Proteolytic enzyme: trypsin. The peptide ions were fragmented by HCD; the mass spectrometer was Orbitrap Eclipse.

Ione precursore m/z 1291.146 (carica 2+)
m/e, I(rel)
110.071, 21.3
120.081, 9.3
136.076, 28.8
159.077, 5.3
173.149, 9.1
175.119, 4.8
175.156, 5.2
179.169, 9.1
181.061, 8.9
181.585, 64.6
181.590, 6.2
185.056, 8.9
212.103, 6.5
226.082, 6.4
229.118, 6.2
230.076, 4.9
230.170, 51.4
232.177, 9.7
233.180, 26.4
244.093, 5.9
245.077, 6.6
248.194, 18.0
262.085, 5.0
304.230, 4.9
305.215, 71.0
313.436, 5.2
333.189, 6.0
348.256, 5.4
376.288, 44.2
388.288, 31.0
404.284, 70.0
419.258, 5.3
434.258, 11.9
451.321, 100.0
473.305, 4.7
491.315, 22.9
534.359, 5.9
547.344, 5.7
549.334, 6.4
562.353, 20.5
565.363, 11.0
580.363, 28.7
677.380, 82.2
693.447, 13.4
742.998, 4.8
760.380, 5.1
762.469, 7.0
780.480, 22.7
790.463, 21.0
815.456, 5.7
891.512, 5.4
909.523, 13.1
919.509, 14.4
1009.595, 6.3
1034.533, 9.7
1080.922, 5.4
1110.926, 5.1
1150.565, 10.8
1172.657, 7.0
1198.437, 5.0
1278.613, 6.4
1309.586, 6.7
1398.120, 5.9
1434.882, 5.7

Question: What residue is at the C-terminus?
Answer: Lysine (K).

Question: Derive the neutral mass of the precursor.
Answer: Subtract 1.00728 from the m/z and multiply the result by 2: 2580.277 Da.

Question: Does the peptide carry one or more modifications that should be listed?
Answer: Yes. Reportable: a TMTpro tag on the N-terminus, carbamidomethylation on C9 and a TMTpro tag on K17.

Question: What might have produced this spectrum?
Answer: (+304.21)-VSADIEDDC(+57.02)TYVESLEK(+304.21) - 99%

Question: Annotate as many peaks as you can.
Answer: y1 +K(+304.21) = 451.321; y2 +E = 580.363; y3 +L = 693.447; y4 +S = 780.480; y5 +E = 909.523; b1 +(+304.21)-V = 404.284; b2 +S = 491.315; b3 +A = 562.353; b4 +D = 677.380; b5 +I = 790.463; b6 +E = 919.509; b7 +D = 1034.533; b9 +DC(+57.02) = 1309.586; y4-H2O = 762.469; y5-H2O = 891.512; b2-H2O = 473.305; a1 = 376.288; a3 = 534.359; internal SA = 159.077; internal DI = 229.118; internal ED = 245.077; internal C(+57.02)T = 262.085; Imm-Y = 136.076; tag ion = 305.215